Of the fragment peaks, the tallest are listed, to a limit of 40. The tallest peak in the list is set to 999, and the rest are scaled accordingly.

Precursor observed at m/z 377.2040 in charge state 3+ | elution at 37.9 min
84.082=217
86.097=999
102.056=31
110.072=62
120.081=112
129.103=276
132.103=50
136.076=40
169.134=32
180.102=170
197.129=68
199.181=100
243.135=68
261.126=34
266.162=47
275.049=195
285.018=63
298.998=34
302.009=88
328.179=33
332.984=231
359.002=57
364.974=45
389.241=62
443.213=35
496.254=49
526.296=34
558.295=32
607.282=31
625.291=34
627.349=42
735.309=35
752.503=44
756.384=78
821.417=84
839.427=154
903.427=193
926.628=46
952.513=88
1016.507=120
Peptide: ILM[Oxidation]ETHKEL
Confidence: confident
Modified residues: oxidation on M3 | Molecular formula: C49H84N12O16S | Intensity explained: 58% | Backbone bonds with an ion: 7 of 8 | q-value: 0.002 | Protein: LysM and putative peptidoglycan-binding domain-containing protein 4 (LYSMD4, Q5XG99) | Protein positions: 125-133 | Species: Homo sapiens
Peak labels:
m/z 132.10: y1
m/z 389.24: y3
m/z 526.30: y4
m/z 627.35: y5
m/z 756.38: y6
m/z 903.43: y7
m/z 1016.51: y8
m/z 243.14: y2-18
m/z 839.43: y7-64
m/z 443.21: y7-18(2+)
m/z 952.51: y8-64
m/z 199.18: a2
m/z 261.13: internal LM[Oxidation]
m/z 266.16: internal HK
m/z 496.25: internal ETHK
m/z 84.08: K-17 immonium
m/z 86.10: L/I immonium
m/z 102.06: E immonium
m/z 110.07: H immonium

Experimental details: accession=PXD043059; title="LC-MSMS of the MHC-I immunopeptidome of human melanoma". The sample material stems from Homo sapiens. Sample conditions: extract: MHC class I immunoprecipitated peptides. Digestion protocol: none (no protease). The instrument used was orbitrap.